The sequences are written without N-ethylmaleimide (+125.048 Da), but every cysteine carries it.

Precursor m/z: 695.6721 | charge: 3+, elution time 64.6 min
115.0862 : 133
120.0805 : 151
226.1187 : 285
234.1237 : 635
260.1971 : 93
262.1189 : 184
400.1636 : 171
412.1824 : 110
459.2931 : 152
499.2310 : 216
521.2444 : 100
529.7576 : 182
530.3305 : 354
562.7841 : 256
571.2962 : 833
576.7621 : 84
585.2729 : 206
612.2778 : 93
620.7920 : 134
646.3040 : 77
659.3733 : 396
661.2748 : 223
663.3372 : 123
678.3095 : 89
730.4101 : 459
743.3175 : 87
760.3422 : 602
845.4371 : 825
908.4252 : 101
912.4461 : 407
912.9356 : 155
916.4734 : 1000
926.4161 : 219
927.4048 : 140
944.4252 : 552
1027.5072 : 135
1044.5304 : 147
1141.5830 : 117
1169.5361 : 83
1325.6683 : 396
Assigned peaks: 260.1971 y2; 459.2931 y4; 530.3305 y5; 659.3733 y6; 730.4101 y7; 845.4371 y8; 916.4734 y9; 1044.5304 y10; 1141.5830 y11; 571.2962 y11++; 1325.6683 y13; 663.3372 y13++; 912.4461 y17++; 262.1189 b2; 661.2748 b5; 760.3422 b6; 944.4252 b8; 521.2444 b9++; 1169.5361 b10; 585.2729 b10++; 620.7920 b11++; 678.3095 b12++; 1027.5072 y10-NH3; 562.7841 y11-NH3++; 743.3175 b6-NH3; 926.4161 b8-H2O; 927.4048 b8-NH3; 576.7621 b10-NH3++; 612.2778 b11-NH3++; 234.1237 a2; 226.1187 int. PQ; 400.1636 int. DFH; 412.1824 int. PQAD; 499.2310 int. DFHV; 120.0805 imm. F
Possible peptides:
1. NFDFHVPSPQADAEAAQLK (99%)
PTMs: none; Error: -0.9 ppm; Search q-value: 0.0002; Order not shown by the fragments: N1-F2, D3-H5, P7-S8, A16-Q17, L18-K19

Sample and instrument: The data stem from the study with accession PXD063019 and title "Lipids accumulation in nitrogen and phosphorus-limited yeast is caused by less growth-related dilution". Species listed for the study: Yarrowia lipolytica and Rhodotorula toruloides. The sample: strain: IFO0880; material: cells; method: label-free data-dependent acquisition, Orbitrap Fusion Lumos. Proteins were cut into peptides with trypsin. Spectra were acquired by HCD fragmentation.